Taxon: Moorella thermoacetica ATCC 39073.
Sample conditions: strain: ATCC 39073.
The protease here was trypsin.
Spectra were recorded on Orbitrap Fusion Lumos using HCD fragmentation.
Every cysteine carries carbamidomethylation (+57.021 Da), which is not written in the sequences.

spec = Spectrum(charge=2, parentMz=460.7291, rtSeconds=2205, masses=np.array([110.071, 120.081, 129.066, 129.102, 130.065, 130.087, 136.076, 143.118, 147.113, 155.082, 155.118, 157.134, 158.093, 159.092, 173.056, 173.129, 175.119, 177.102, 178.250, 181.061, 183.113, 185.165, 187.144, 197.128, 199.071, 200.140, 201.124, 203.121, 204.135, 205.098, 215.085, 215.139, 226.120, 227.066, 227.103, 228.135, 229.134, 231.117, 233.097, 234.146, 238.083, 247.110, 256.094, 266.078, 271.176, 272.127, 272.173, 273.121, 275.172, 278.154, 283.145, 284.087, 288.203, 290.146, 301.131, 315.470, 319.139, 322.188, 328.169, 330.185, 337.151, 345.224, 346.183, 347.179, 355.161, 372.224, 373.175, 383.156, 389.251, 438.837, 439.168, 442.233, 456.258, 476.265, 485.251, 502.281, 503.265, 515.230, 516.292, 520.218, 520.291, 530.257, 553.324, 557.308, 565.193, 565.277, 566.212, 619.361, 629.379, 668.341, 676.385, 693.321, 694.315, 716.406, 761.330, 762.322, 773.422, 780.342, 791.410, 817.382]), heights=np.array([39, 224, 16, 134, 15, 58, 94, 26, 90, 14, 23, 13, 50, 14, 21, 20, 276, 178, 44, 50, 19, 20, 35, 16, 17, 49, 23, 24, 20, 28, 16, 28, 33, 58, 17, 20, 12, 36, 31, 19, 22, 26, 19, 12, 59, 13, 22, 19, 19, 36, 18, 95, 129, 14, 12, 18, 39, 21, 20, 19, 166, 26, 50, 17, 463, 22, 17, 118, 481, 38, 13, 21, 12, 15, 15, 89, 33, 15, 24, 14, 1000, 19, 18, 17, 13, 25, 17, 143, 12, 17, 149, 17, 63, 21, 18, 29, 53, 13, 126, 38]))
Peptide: VQYEEPR
Probability: 85%
Runners-up: none of these, probability 15%
Mods: none
Molecular formula: C40H61N11O14
Precursor error: +4.0 ppm
Explained intensity: 9%
Cleavages seen: 4 of 6
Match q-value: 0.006
Peak labels:
mz,ion
136.076,Y immonium
158.093,y1-17
175.119,y1
200.140,a2
228.135,b2
272.173,y2
530.257,y4
693.321,y5